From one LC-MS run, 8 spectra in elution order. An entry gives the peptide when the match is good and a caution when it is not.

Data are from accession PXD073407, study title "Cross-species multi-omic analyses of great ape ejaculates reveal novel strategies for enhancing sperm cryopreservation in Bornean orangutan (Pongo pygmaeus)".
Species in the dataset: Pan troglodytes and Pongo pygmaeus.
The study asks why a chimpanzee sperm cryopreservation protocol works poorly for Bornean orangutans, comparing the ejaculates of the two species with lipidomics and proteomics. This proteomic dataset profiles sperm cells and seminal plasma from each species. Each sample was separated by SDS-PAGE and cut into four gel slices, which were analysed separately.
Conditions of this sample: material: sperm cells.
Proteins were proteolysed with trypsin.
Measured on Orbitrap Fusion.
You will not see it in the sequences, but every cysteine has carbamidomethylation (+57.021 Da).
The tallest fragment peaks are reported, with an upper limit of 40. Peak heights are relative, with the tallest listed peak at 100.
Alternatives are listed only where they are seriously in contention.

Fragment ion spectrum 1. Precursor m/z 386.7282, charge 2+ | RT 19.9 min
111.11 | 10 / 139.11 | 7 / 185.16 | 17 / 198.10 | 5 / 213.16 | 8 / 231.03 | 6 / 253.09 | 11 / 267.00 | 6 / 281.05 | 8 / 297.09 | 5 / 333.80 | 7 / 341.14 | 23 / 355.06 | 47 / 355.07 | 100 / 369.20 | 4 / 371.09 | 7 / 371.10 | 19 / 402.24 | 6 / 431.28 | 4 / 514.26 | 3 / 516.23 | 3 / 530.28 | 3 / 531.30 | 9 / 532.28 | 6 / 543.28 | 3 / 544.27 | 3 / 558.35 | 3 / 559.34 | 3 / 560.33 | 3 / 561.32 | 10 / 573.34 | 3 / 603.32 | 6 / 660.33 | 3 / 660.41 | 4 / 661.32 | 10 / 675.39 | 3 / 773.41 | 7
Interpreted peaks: nothing assigned
Peptide call: not identified

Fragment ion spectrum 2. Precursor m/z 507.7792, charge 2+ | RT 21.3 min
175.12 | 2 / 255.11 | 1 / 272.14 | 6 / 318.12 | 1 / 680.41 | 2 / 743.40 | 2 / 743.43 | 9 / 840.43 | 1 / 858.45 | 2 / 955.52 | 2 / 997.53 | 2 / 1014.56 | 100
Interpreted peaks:
175.12,y1
743.43,y6
858.45,y7
272.14,b2
680.41,b6
840.43,b7
318.12,y2-NH3
255.11,b2-NH3
1014.56,parent
Peptide call: RDPVLVCR (secure)
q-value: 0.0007

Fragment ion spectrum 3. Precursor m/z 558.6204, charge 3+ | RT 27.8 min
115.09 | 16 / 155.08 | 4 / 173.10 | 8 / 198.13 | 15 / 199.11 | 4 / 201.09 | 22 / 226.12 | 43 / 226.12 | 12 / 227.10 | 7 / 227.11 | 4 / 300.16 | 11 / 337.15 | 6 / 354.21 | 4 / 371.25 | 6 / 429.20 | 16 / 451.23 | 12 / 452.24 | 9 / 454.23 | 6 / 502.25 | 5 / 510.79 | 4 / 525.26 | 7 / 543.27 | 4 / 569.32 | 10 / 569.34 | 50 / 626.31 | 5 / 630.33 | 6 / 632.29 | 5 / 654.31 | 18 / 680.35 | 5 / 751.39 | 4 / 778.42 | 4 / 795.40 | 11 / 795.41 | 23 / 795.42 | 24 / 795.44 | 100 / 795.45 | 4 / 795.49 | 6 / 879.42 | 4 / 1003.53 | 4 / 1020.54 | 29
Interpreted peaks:
569.34,y5
795.44,y7
1020.54,y9
201.09,b2
300.16,b3
429.20,b4
654.31,b6
879.42,b8
778.42,y7-NH3
1003.53,y9-NH3
626.31,a6
199.11,internal PT
227.11,internal EP
454.23,internal VEPQ
Peptide call: AEVEPQPQPEPTPVR (probable)
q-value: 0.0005

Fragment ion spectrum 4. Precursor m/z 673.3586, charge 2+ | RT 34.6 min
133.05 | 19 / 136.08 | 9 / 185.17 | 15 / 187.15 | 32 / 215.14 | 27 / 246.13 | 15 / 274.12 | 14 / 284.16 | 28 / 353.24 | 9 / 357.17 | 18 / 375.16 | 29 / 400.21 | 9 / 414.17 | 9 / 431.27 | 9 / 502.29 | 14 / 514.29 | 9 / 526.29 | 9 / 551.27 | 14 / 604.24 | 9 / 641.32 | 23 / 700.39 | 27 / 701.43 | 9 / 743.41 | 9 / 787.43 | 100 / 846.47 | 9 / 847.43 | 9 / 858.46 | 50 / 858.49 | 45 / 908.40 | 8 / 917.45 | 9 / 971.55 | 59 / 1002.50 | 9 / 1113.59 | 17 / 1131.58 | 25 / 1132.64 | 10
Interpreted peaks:
502.29,y5
700.39,y7
787.43,y8
858.46,y9
971.55,y10
1131.58,y11
215.14,b2
375.16,b3
1113.59,y11-H2O
187.15,a2
Peptide call: TLCLASPTAANVK (secure)
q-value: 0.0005

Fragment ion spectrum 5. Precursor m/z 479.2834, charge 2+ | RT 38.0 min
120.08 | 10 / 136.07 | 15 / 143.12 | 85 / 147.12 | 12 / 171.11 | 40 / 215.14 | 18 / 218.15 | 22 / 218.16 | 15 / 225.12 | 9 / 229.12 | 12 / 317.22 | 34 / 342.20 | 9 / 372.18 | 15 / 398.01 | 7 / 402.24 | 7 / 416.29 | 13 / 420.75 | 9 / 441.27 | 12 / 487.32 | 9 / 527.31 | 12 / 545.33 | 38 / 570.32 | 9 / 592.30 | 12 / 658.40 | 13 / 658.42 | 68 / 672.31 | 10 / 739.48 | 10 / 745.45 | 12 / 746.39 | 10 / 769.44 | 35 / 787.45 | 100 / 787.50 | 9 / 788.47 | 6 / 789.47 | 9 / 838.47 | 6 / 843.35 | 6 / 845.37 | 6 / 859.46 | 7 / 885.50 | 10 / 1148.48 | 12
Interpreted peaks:
147.12,y1
317.22,y3
416.29,y4
545.33,y5
658.42,y6
787.45,y7
171.11,b2
527.31,y5-H2O
769.44,y7-H2O
143.12,a2
342.20,internal LEV
372.18,internal ELE
Peptide call: GLELEVVAK (secure)
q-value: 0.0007

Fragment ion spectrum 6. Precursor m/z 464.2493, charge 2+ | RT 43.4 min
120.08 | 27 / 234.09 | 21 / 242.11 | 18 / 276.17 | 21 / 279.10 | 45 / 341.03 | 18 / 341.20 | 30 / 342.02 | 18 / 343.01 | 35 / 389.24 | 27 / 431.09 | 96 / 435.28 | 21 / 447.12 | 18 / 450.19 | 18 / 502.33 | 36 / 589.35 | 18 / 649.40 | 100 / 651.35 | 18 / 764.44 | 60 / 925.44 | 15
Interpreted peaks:
389.24,y3
502.33,y4
649.40,y5
764.44,y6
279.10,b2
120.08,Imm-F
Peptide call: YDFLITR (secure)
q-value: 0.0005

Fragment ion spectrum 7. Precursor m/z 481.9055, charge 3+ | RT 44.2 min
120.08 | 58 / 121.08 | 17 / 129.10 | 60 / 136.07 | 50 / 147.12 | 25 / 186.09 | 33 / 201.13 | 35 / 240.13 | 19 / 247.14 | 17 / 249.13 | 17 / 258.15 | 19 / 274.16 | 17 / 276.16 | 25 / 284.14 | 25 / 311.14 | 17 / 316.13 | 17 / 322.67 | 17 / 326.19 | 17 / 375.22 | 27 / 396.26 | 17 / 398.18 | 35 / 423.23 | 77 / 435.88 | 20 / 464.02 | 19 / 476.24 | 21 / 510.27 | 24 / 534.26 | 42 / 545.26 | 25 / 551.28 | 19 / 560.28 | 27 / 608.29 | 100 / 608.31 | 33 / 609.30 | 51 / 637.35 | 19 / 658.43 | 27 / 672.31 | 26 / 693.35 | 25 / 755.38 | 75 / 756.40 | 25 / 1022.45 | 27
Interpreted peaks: nothing assigned
Peptide call: none found

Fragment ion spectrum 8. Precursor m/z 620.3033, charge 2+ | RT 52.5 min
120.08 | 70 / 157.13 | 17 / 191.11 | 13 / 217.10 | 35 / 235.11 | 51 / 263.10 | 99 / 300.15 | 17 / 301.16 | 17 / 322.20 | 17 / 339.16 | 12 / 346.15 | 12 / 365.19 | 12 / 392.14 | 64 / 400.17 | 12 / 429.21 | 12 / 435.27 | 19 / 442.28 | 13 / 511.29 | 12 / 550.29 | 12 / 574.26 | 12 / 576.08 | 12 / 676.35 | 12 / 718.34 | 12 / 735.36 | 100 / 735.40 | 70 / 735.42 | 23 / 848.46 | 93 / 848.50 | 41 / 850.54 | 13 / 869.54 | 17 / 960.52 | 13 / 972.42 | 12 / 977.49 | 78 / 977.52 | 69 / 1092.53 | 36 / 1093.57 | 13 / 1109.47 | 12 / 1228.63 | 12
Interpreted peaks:
735.36,y6
848.46,y7
977.49,y8
1092.53,y9
263.10,b2
392.14,b3
718.34,b6
235.11,a2
120.08,Imm-F
Peptide call: FDEIVNM(+15.99)LDK (probable)
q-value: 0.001